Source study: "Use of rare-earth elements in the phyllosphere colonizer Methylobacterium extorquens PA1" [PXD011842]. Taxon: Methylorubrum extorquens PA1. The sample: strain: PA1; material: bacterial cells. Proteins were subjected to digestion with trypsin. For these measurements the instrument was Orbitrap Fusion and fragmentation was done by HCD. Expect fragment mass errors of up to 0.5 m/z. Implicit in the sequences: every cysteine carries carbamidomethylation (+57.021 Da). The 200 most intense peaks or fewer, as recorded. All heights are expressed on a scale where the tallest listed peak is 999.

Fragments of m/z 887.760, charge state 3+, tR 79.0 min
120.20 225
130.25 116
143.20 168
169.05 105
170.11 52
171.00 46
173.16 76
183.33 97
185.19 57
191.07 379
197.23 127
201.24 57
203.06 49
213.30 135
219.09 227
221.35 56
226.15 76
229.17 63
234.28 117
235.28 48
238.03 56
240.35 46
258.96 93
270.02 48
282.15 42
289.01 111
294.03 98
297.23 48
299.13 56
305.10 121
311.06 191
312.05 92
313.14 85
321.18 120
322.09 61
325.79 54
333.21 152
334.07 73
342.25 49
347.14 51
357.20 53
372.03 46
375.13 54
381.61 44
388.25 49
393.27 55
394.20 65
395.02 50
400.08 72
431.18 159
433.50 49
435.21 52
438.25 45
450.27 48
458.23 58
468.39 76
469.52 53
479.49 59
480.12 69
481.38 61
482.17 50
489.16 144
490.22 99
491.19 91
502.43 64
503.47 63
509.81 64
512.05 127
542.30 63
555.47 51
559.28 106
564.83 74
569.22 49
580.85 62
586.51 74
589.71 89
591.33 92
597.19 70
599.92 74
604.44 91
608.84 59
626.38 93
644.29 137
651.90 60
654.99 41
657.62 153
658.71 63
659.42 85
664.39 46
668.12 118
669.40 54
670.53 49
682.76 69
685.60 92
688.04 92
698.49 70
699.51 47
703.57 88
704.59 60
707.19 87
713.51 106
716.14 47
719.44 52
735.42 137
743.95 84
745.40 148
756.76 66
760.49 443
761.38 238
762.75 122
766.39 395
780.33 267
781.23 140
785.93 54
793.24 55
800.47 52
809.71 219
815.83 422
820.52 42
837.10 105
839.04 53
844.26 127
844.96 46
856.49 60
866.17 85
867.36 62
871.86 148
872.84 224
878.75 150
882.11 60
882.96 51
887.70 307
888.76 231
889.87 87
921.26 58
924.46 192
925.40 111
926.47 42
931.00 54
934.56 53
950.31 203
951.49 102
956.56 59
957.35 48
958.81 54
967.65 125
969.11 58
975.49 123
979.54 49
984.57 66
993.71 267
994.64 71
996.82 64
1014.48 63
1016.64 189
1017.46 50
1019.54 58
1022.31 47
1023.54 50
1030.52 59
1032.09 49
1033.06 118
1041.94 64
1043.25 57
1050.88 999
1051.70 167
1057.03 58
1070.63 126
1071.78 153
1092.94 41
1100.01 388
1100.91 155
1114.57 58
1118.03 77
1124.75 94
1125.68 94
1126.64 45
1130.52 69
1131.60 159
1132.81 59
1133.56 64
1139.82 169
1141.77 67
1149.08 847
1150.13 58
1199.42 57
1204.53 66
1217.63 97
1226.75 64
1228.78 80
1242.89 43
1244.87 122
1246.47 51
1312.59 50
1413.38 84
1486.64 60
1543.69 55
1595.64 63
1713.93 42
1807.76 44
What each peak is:
* 234.28 = y2 +SK
* 305.10 = y3 +A
* 604.44 = y6 +LAD
* 719.44 = y7 +D
* 967.65 = y9 +TF
* 1217.63 = y11 +HL
* 1486.64 = y14 +GPD
* 743.95 = y14++
* 871.86 = y17++ +GAQ
* 993.71 = y20++ +SGV
* 1050.88 = y21++ +N
* 1100.01 = y22++ +V
* 766.39 = y23+++ +P
* 219.09 = b2 +SM
* 745.40 = b7-H2O
* 191.07 = a2
* 950.31 = y19++ or y9-NH3
* 120.20 = Imm-F
Best hit: SMFPVNSGVGAQGPDHLTFDLADASK
Assignment confidence: almost certain
Alternatives: nothing close
Modifications: none | Theoretical neutral mass: 2660.2541 Da | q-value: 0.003 | Taxon: Methylorubrum extorquens | Observed mass: 2660.258 Da